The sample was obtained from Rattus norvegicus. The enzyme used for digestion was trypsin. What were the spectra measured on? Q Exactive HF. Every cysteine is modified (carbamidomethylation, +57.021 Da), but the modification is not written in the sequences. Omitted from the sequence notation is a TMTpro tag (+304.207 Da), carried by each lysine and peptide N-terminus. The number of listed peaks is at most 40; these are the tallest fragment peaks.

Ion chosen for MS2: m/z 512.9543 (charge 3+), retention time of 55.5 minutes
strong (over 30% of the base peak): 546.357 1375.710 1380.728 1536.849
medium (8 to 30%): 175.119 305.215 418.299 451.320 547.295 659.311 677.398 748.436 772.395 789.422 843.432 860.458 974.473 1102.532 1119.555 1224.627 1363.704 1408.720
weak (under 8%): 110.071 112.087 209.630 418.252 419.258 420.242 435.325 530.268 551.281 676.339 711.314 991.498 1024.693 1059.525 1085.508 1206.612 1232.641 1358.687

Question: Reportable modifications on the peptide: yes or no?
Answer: None to report.

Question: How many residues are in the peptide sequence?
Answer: 10 residues.

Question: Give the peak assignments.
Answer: 1536.849 = prec | 546.357 = b(2) | 175.119 = y(1) | 677.398 = b(3) | 418.299 = b(1) | 748.436 = b(4) | 659.311 = y(5)-NH3 | 843.432 = y(7)-NH3 | 1102.532 = y(9)-NH3 | 772.395 = y(6)-NH3 | 1119.555 = y(9) | 974.473 = y(8)-NH3 | 789.422 = y(6) | 547.295 = y(4) | 860.458 = y(7) | 305.215 = whole tag | 991.498 = y(8) | 209.630 = y(3) 2+ | 676.339 = y(5) | 530.268 = y(4)-NH3 | 551.281 = y(9)-H2O 2+ | 112.087 = R-NH3 immonium | 418.252 = y(3)

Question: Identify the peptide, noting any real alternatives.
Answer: {"LQMALEESRR": "99%"}

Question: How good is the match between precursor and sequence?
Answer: The theoretical value, m/z 512.9544, yields a relative error of -0.2 ppm.

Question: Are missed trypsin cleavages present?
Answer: The missed-cleavage count is 1, with no cut after R9.

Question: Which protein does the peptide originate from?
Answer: Epsin-2 (Epn2, Q9Z1Z3), residues 248 to 257.